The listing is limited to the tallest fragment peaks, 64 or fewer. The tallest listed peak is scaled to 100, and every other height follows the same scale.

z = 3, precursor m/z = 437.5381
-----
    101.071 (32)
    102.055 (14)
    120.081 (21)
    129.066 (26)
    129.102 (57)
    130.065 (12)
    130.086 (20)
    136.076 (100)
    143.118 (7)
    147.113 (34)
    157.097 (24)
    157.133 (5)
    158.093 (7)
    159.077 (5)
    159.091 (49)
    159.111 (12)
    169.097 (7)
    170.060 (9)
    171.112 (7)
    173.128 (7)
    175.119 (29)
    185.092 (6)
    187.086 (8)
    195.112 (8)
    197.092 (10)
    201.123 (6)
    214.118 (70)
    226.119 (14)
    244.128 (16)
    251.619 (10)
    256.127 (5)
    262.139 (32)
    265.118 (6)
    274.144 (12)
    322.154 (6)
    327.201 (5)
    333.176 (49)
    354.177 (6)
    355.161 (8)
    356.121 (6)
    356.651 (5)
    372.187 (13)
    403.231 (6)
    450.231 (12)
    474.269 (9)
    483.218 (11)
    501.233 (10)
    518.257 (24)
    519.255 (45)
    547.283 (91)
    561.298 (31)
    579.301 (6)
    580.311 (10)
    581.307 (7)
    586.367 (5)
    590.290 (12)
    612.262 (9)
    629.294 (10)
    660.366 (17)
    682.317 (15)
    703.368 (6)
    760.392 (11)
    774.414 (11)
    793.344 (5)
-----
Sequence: KDQEQYWADK 0.99
Molecular formula: C58H83N15O20; Theoretical neutral mass: 1309.5939 Da; Precursor error: -1.1 ppm; Intensity explained: 48%; Cleavages seen: 8 of 9; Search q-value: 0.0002; Neutral mass: 1309.592 Da
What each peak is:
mz,ion
136.076,immonium Y
129.102,y1-H2O
333.176,y3
159.091,immonium W
519.255,y4
147.113,y1
101.071,immonium Q
262.139,y2
130.086,y1-NH3
244.128,b2
682.317,y5
226.119,b2-H2O
102.055,immonium E
372.187,b3
483.218,b4-H2O
251.619,y4-NH3²⁺
501.233,b4
629.294,b5
612.262,b5-NH3
355.161,b3-NH3
354.177,b3-H2O
793.344,y6-NH3
Probably mixed in: VNLPSSTR (2+, m/z 437.24): y1 175.119, b2 214.118, b3 327.201, y4 450.231, y5 547.283, y6 660.366, y7 774.414

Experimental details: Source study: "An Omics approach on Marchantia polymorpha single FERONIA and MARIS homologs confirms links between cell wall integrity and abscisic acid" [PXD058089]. The analysed material came from Marchantia polymorpha. Recorded for this sample: run type: fraction series; material: thallus with rhizoids; pooled conditions: Tak-1, Tak-2, Mpfer-1, Mpmri-1; extract: strong cation exchange fractionation; fraction: SCX fraction 7. Protease for the digest: trypsin. Fragmentation: HCD; instrument: Q Exactive Plus.